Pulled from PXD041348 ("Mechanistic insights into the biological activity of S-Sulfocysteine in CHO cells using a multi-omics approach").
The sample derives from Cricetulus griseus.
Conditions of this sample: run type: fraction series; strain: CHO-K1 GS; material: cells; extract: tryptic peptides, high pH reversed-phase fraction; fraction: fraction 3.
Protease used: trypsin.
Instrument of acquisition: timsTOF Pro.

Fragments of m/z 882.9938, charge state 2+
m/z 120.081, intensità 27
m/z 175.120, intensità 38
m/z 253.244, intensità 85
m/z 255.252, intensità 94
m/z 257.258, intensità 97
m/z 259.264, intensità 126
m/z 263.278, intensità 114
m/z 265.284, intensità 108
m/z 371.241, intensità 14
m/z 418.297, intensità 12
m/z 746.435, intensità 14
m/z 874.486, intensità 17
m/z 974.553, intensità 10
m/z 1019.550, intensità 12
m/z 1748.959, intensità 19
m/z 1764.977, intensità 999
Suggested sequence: [+304.2071]-LNVDEVFEQLVR, 90%
Modified residues: a TMTpro tag on the N-terminus; Theoretical neutral mass: 1763.9742 Da; Mass error: -0.7 ppm; Explained intensity: 63%; Bonds covered: 4 of 11; Organism: Cricetulus griseus
What each peak is:
m/z 120.081, intensità 27 imm. F
m/z 175.120, intensità 38 y1
m/z 253.244, intensità 85 none
m/z 255.252, intensità 94 none
m/z 257.258, intensità 97 none
m/z 259.264, intensità 126 none
m/z 263.278, intensità 114 none
m/z 265.284, intensità 108 none
m/z 371.241, intensità 14 none
m/z 418.297, intensità 12 b1
m/z 746.435, intensità 14 b4
m/z 874.486, intensità 17 p-NH3²⁺
m/z 974.553, intensità 10 b6
m/z 1019.550, intensità 12 y8
m/z 1748.959, intensità 19 none
m/z 1764.977, intensità 999 p